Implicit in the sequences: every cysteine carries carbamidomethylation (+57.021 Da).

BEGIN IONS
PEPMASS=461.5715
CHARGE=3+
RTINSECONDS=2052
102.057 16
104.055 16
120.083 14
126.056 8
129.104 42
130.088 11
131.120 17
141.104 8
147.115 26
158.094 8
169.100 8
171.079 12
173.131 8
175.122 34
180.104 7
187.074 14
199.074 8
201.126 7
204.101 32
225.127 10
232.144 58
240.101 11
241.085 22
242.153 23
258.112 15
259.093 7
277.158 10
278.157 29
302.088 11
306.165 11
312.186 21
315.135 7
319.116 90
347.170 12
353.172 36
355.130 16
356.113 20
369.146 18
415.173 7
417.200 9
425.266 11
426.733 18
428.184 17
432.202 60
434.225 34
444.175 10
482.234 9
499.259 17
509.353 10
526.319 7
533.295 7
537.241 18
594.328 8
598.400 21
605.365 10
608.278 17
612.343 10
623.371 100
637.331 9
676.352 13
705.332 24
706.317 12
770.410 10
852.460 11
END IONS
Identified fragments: a1 = 102.057; Imm-F = 120.083; y1-NH3 = 130.088; y1 = 147.115; b2-H2O = 199.074; y7^2 = 426.733; y5 = 637.331; y7 = 852.460
Ranked matches:
1. ESNTVSKDDFIK: 90%
PTMs: none
Calculated monoisotopic mass: 1381.6725 Da
Intensity explained: 9%
Bond coverage: 3 of 11
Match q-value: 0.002

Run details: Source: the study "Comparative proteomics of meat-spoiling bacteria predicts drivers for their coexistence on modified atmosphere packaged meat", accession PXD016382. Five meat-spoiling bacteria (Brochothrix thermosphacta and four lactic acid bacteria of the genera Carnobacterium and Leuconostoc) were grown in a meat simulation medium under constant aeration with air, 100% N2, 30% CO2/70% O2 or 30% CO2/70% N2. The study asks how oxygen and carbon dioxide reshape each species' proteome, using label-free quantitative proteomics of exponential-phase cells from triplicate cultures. Sample conditions: material: bacterial cells; medium: meat simulation medium; time: exponential growth phase. Protease: trypsin. The mass spectrometer used was Q Exactive HF-X, with HCD as the fragmentation method.